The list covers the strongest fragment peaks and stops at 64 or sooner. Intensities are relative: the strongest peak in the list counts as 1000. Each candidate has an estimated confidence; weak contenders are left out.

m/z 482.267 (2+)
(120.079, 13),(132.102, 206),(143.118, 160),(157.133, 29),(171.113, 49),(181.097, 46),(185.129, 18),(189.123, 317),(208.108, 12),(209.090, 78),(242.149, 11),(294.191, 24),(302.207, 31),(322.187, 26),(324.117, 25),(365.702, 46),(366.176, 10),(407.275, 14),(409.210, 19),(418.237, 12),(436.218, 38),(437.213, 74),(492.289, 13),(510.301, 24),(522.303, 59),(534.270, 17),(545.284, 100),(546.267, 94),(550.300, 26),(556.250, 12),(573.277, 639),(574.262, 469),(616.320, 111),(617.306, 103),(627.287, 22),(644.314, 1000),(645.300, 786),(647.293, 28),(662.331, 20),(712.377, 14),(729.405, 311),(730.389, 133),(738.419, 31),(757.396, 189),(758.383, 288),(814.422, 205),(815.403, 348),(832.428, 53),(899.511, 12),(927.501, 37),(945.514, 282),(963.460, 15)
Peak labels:
- 132.10: y1 +L
- 189.12: y2 +G
- 302.21: y3 +I
- 510.30: y5 +HA
- 738.42: y7 +DL
- 418.24: y8^2 +P
- 662.33: b6
- 832.43: b8 +IG
- 171.11: y2-18
- 208.11: b2-18
- 209.09: b2-17
- 324.12: b3-17
- 436.22: b4-18
- 573.28: b5-18
- 574.26: b5-17
- 644.31: b6-18
- 645.30: b6-17
- 757.40: b7-18
- 758.38: b7-17
- 814.42: b8-18
- 815.40: b8-17
- 157.13: internal AI-28
- 185.13: internal AI
- 242.15: internal AIG
- 322.19: internal LHA
- 366.18: internal DLH
- 437.21: internal DLHA
- 534.27: internal PDLHA
Proposed sequence: QPDLHAIGL
Conf.: very high
Formula: C43H70N12O13
Calculated mass: 962.5185 Da
Intensity explained: 75%
Cleavages seen: 6 of 8
Taxon: Homo sapiens
Measured neutral mass: 962.519 Da

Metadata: The sample was sourced from Homo sapiens. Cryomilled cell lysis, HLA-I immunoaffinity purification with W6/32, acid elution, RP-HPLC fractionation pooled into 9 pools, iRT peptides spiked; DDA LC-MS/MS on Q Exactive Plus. Sample conditions: strain: C1R.B*07:02; material: B-lymphoblastoid cells; genotype: transfected with HLA-B*07:02; treatment: uninfected; extract: HLA class I peptides immunopurified with W6/32 antibody; fraction: pool 1. Proteolytic digestion was not part of the sample preparation.